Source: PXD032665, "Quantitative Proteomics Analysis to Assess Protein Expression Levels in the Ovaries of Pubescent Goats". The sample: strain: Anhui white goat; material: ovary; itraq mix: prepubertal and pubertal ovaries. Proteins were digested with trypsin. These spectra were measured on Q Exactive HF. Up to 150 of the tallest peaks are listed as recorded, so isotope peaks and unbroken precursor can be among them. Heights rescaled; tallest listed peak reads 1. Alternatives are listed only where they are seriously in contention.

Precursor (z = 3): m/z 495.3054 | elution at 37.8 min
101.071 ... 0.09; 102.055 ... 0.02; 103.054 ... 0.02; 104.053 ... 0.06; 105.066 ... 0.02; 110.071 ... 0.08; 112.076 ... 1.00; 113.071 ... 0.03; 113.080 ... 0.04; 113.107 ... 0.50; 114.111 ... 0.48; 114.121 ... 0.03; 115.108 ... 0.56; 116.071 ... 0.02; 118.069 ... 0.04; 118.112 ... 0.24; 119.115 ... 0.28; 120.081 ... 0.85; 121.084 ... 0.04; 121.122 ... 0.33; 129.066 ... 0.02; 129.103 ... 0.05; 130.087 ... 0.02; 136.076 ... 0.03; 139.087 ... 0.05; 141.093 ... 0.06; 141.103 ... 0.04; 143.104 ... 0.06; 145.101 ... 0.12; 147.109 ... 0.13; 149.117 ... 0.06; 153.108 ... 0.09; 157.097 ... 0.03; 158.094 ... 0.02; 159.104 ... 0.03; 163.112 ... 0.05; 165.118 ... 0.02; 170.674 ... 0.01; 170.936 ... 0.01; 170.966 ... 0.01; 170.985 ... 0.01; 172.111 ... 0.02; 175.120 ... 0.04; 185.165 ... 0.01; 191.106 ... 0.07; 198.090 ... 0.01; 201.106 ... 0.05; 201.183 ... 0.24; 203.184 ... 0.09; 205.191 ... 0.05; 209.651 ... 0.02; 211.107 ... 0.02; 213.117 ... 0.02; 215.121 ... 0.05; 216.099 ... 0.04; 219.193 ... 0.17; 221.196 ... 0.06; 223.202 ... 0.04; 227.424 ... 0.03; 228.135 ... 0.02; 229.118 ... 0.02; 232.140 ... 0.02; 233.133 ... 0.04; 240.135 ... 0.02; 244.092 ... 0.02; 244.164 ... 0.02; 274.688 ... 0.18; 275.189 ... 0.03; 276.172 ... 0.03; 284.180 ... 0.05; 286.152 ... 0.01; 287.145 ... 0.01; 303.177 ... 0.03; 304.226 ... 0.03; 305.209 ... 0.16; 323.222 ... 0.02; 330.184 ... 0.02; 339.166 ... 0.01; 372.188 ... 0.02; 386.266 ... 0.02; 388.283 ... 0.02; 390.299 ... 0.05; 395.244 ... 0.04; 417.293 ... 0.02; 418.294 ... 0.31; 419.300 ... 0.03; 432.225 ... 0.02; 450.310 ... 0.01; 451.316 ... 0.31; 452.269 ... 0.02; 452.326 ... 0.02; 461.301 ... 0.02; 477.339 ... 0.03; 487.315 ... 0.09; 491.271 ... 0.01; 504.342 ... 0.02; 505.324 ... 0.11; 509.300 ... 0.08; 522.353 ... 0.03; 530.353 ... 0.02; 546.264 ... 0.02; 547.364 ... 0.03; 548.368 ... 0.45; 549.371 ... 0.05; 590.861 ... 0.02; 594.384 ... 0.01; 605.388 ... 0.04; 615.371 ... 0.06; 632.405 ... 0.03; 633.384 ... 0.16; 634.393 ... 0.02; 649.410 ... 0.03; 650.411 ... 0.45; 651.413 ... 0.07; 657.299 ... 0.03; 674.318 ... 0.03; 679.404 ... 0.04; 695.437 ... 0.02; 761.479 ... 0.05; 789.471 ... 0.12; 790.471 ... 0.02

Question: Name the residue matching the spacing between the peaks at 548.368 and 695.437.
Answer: Observed 147.069, residue mass 147.068, matched to phenylalanine (F).

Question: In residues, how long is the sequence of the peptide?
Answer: A total of 7 residues.

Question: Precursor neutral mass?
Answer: Multiplying (m/z − 1.00728) by 3 gives a neutral mass of 1482.894 Da.

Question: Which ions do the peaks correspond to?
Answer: imm Q (101.071), reporter (113.107), reporter (114.111), reporter (114.121), reporter (115.108), reporter (118.112), reporter (119.115), reporter (121.122), y2++ (274.688), y2++ iso1 (275.189), whole tag (305.209), a1+ (390.299), b4++ (395.244), b1+ (418.294), b1+ iso1 (419.300), y1+ (451.316), b2-H2O+ (487.315), b2+ (505.324), y2+ (548.368), y2+ iso1 (549.371), a3+ (605.388), b3-H2O+ (615.371), b3+ (633.384), y3+ (695.437)

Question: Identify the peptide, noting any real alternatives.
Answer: (+304.21)-LSQRFPK(+304.21)
Estimated confidence: fairly confident, 90%

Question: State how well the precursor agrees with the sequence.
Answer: From the calculated m/z, 495.3117, an error of -12.7 ppm follows.

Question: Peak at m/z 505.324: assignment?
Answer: m/z 505.324 corresponds to b2+, i.e. the first 2 residues (LS), charge 1+.

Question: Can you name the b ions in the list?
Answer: b1, b2, b3 and b4.